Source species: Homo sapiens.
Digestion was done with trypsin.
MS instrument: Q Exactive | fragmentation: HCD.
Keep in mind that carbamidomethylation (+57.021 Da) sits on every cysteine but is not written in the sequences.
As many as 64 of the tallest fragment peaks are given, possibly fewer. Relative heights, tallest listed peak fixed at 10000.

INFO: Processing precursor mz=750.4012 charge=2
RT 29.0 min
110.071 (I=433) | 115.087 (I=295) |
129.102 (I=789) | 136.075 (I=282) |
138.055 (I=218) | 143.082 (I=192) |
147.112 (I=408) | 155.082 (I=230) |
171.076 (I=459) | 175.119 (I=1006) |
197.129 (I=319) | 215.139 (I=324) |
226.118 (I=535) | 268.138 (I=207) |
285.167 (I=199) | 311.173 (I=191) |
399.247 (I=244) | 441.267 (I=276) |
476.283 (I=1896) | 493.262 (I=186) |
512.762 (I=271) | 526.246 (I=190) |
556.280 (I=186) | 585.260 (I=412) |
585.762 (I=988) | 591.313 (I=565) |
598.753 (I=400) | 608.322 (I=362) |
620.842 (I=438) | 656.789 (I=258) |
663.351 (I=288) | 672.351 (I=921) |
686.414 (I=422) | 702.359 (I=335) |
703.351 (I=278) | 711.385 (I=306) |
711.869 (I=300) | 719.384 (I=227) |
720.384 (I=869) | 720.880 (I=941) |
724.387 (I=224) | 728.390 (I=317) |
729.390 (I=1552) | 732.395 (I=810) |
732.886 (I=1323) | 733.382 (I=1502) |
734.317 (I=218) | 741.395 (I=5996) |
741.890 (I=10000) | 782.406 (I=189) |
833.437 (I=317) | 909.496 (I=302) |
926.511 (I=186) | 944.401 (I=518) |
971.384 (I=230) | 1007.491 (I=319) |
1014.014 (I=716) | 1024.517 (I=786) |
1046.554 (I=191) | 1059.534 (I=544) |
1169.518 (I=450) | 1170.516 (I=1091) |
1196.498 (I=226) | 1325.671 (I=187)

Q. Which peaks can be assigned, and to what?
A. 741.890 [p-NH3²⁺] | 741.395 [p-H2O²⁺] | 476.283 [y4] | 175.119 [y1] | 1024.517 [b8] | 591.313 [y5] | 1059.534 [y9] | 608.322 [y10²⁺] | 215.139 [TL internal] | 1007.491 [b8-NH3] | 197.129 [TL-H2O internal] | 833.437 [y7] | 909.496 [b7] | 663.351 [b11²⁺] | 441.267 [b3] | 512.762 [b8²⁺] | 268.138 [b2-NH3] | 285.167 [b2] | 1325.671 [b11] | 556.280 [b9²⁺]

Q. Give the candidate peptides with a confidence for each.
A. QRRPELEDSTLR
How sure: 0.99
Could also be: -